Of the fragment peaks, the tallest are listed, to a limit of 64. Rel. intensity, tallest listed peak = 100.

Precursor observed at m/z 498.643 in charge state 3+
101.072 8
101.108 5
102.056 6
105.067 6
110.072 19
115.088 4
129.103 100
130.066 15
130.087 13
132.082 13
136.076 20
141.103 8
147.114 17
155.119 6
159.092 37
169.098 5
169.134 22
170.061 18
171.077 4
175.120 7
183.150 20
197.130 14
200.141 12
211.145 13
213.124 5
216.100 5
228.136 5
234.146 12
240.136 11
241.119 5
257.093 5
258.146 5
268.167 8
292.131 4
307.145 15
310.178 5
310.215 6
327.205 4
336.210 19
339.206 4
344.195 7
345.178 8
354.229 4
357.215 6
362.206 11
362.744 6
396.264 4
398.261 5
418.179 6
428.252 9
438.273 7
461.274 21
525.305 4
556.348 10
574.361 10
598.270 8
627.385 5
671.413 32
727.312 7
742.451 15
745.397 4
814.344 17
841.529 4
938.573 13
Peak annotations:
  129.103 y1-H2O+
  671.413 y6+
  461.274 y4+
  336.210 y6++
  147.114 y1+
  742.451 y7+
  130.087 y1-NH3+
  938.573 y9+
  234.146 y2+
  362.206 y3+
  240.136 b2-H2O+
  574.361 y5+
  556.348 b5+
  428.252 b4+
  345.178 y3-NH3+
  101.072 imm. Q
  268.167 internal PVA
  344.195 y3-H2O+
  438.273 internal PIVQ
  357.215 b3+
  310.215 internal PIV
  102.056 imm. E
  101.108 a1+
  258.146 b2+
  241.119 b2-NH3+
  396.264 internal VAKP
  327.205 b6++
  339.206 b3-H2O+
  525.305 internal PIVQS
Proposed peptide: KEVAKPVAPIVQSK (confident, 99%)
Modifications: none | Protein match: ATP synthase subunit K, mitochondrial (CAALFM_C203210WA, A0A1D8PGV8) | Protein positions: 42-55 | Order taken from the database: K1-E2

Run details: Origin (species): Candida albicans. Recorded for this sample: material: isolated mitochondria; extract: FASP trypsin digest. The digestion used trypsin. Mass spectrometer: LTQ Orbitrap Elite. Fragmentation method: HCD.